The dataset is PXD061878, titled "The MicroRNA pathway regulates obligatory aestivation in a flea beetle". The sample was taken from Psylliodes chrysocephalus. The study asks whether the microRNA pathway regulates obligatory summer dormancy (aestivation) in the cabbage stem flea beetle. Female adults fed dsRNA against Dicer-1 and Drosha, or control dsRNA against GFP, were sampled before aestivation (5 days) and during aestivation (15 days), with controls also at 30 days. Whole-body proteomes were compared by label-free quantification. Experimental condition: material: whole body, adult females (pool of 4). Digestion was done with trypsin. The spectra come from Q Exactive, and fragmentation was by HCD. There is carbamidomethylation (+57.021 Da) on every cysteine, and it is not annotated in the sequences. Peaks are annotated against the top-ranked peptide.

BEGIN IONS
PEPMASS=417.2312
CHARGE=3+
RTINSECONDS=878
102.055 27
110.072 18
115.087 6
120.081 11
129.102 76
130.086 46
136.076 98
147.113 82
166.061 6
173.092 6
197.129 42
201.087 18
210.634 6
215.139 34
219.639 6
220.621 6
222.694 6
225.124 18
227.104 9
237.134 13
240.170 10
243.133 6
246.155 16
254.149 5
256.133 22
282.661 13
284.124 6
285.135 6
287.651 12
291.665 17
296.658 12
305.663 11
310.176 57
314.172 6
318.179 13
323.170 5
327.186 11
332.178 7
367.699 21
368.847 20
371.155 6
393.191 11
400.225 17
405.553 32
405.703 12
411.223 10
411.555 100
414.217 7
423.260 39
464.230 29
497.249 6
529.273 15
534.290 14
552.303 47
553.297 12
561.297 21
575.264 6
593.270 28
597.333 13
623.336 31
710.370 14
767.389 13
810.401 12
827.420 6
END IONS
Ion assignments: 411.555: prec-NH3+++ | 136.076: Imm-Y | 147.113: y1 | 129.102: b2++ | 310.176: y2 | 552.303: y4 | 130.086: y1-NH3 | 423.260: y3 | 215.139: int(EL-CO) | 623.336: y5 | 102.055: Imm-E | 561.297: y10++ | 201.087: int(AE) | 225.124: int(EL-H2O) | 534.290: y4-H2O | 710.370: y6 | 767.389: y7 | 405.703: b8-NH3++ | 810.401: b8-NH3 | 305.663: b6-NH3++ | 411.223: prec-H2O+++ | 240.170: b2-NH3 | 227.104: int(PE) | 414.217: b8++ | 314.172: b6++ | 827.420: b8 | 284.124: int(PEG) | 243.133: int(EL) | 497.249: y9++ | 173.092: int(AE-CO) | 371.155: int(PEGS)
Putative peptide: KKPEGSAELYK (99%)
Calculated mass: 1248.6714 Da
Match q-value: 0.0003
Protein: Apolipophorin (PSYICH_LOCUS3168, A0A9P0CET2)
Protein positions: 3257-3267
Organism: Psylliodes chrysocephalus
Stretches of unproven order: P3-E4